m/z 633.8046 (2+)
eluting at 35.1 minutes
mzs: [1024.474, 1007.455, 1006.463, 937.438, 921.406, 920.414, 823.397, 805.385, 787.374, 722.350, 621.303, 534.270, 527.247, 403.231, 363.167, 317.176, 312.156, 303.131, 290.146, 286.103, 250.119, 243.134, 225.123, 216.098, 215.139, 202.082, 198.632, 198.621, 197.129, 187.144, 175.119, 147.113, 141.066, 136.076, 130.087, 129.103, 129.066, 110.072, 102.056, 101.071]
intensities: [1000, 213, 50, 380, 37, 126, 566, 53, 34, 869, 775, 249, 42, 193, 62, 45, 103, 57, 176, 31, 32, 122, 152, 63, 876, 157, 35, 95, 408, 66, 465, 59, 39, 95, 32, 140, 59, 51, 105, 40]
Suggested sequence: ELSNTTSMIDR, probability 99%
PTMs: none; Chemical formula: C50H87N15O21S; Theoretical neutral mass: 1265.5922 Da; Precursor error: +2.0 ppm; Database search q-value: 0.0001; Species: Schistosoma mansoni; Neutral mass: 1265.595 Da; Stretches of unproven order: E1-L2
Explained peaks: y1 (175.12); y2 (290.15); y3 (403.23); y4 (534.27); y5 (621.30); y6 (722.35); y7 (823.40); y8 (937.44); y9 (1024.47); b2 (243.13); y7-H2O (805.39); y8-NH3 (920.41); y9-H2O (1006.46); y9-NH3 (1007.46); b2-H2O (225.12); b3-H2O (312.16); b5-H2O (527.25); a1 (102.06); a2 (215.14); int SN (202.08); int NT (216.10); int SNT (303.13)

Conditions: The sample under study is from Schistosoma mansoni. The sample: material: esophageal fragment; time: adult, 45 days after mouse infection. Enzyme: trypsin.